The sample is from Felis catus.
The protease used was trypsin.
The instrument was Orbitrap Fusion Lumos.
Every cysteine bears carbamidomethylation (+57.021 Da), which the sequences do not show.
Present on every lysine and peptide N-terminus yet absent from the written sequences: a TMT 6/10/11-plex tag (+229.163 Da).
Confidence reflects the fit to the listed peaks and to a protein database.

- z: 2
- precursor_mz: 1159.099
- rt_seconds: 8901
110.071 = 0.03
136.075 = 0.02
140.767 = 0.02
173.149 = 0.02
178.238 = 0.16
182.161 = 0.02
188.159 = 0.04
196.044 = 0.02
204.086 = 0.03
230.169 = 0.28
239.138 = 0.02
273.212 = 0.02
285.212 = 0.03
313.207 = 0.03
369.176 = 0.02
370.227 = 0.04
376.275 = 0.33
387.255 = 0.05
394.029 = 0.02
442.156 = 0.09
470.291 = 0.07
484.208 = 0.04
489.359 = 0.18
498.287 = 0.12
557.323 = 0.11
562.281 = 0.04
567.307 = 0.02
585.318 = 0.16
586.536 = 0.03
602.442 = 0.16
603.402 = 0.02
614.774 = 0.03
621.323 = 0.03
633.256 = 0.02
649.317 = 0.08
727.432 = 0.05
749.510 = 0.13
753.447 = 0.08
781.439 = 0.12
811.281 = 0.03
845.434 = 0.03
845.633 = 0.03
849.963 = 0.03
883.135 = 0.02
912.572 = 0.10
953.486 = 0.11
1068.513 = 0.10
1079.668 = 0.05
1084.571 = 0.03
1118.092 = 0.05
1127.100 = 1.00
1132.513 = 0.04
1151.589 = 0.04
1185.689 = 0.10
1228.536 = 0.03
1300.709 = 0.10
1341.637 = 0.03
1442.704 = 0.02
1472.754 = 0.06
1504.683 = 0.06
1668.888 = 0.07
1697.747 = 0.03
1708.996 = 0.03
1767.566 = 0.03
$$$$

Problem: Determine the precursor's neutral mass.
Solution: The neutral mass is 2316.183 Da, from (m/z − 1.00728) × 2.

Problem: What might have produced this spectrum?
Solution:
- M(ox)GQSPVGDDCLYFLLK | 0.99

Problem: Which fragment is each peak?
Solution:
m/z 376.28: y(1)
m/z 489.36: y(2)
m/z 602.44: y(3)
m/z 749.51: y(4)
m/z 912.57: y(5)
m/z 1185.69: y(7)
m/z 1300.71: y(8)
m/z 1472.75: y(10)
m/z 1668.89: y(12)
m/z 562.28: b(3)
m/z 649.32: b(4)
m/z 845.43: b(6)
m/z 1132.51: b(9)
m/z 370.23: b(2)-64
m/z 498.29: b(3)-64
m/z 585.32: b(4)-64
m/z 781.44: b(6)-64
m/z 953.49: b(8)-64
m/z 1068.51: b(9)-64
m/z 1228.54: b(10)-64
m/z 1504.68: b(12)-64
m/z 1697.75: b(13)-18
m/z 621.32: a(4)
m/z 1127.10: precursor-64^2+
m/z 369.18: PVGD internal
m/z 136.08: immonium Y
m/z 230.17: whole tag

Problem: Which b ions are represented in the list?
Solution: b3, b4, b6 and b9.

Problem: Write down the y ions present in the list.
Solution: y1, y2, y3, y4, y5, y7, y8, y10 and y12.

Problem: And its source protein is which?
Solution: Nicotinamide N-methyltransferase (NNMT, A0ABI7ZDY4), residues 27 to 42.

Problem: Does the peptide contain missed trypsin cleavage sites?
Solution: Missed cleavages: none.